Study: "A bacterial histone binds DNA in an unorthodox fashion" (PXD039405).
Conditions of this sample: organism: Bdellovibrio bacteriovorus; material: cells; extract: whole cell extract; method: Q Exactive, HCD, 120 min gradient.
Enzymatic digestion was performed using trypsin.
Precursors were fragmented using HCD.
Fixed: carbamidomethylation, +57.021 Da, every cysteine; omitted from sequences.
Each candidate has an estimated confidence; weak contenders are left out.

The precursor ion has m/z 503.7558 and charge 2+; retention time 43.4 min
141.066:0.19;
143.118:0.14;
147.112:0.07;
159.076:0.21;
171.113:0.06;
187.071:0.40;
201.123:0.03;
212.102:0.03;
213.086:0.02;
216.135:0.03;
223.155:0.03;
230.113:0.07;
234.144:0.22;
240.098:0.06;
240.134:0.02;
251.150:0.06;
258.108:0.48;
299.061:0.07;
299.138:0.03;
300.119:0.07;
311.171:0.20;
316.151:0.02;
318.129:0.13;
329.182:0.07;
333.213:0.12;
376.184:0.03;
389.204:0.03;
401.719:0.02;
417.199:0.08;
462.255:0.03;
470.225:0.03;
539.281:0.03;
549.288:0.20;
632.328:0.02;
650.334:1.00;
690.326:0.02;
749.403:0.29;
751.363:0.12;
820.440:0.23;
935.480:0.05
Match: ADAVTSEVSK
Conf.: high
Runners-up: n/a
Chemical formula: C41H71N11O18 | Precursor mass error: -0.8 ppm | Matched intensity: 80% | Backbone bonds with an ion: 8 of 9 | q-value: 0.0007 | Measured neutral mass: 1005.497 Da | Peptide ends: one end was not made by the enzyme
Annotation: int(AV-CO) at 143.12, y1 at 147.11, a2 at 159.08, int(AV) at 171.11, b2 at 187.07, int(VT) at 201.12, y2-H2O at 216.14, a3 at 230.11, y2 at 234.14, b3-H2O at 240.10, b3 at 258.11, int(TSE-H2O) at 300.12, int(SEV) at 316.15, int(TSE) at 318.13, y3 at 333.21, y8-H2O^2 at 401.72, int(VTSE) at 417.20, y4 at 462.26, y5 at 549.29, y6-H2O at 632.33, y6 at 650.33, y7 at 749.40, y8 at 820.44